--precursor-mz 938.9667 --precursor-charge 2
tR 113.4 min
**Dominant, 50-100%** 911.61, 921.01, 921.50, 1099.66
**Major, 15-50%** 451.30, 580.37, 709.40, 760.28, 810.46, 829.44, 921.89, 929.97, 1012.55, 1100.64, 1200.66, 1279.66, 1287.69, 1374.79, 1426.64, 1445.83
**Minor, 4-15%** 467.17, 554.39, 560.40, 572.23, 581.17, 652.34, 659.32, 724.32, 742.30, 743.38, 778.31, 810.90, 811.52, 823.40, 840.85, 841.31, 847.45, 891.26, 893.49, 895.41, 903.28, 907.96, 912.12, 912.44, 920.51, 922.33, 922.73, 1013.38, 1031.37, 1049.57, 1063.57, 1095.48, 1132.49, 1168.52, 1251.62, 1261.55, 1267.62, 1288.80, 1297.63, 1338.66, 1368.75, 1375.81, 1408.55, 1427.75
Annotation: y1 at 451.30; b7-H2O at 572.23; y2 at 580.37; y2 M+1 at 581.17; b8-H2O at 659.32; y3 at 709.40; b9-H2O at 760.28; b9 at 778.31; y4 at 810.46; b10-H2O at 847.45; y5-H2O at 893.49; y5 at 911.61; p-H2O^2 at 929.97; y6 at 1012.55; y6 M+1 at 1013.38; b12-H2O at 1049.57; y7 at 1099.66; y7 M+1 at 1100.64; b13 at 1168.52; y8 at 1200.66; b14-H2O at 1279.66; y9 at 1287.69; y9 M+1 at 1288.80; b14 at 1297.63; y10 at 1374.79; y10 M+1 at 1375.81; b15-H2O at 1408.55; b15 at 1426.64; y11 at 1445.83
Potential peptides:
1) TSTAAASSTSTTTEEK[TMTpro] [confident]
Mods: a TMTpro tag on K16; Monoisotopic mass: 1875.9234 Da; Precursor mass error: -2.4 ppm; Matched intensity: 58%; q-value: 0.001; Protein: Transmembrane protein 131-like (TMEM131L, A2VDJ0); Observed mass: 1875.919 Da; Order not shown by the fragments: T1-A5

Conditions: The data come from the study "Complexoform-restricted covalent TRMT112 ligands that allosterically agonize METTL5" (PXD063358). The sample was sourced from Homo sapiens. Sample conditions: strain: Ramos; material: cells; extract: streptavidin enrichment of probe-labelled proteins (protein-directed ABPP); method: TMT multiplex, MS3, Orbitrap; multiplexed conditions: DMSO or competitors FWG-1A, FWG-1B, FWG-2A, FWG-2B (50 µM, 3 h) followed by alkyne probes FWG-3A, FWG-3B, FWG-4A, FWG-4B (10 µM, 1 h); fraction: 02. Proteolysis: trypsin. Frag. method: CID. Fragment masses are of low resolution, good to about 0.5 m/z.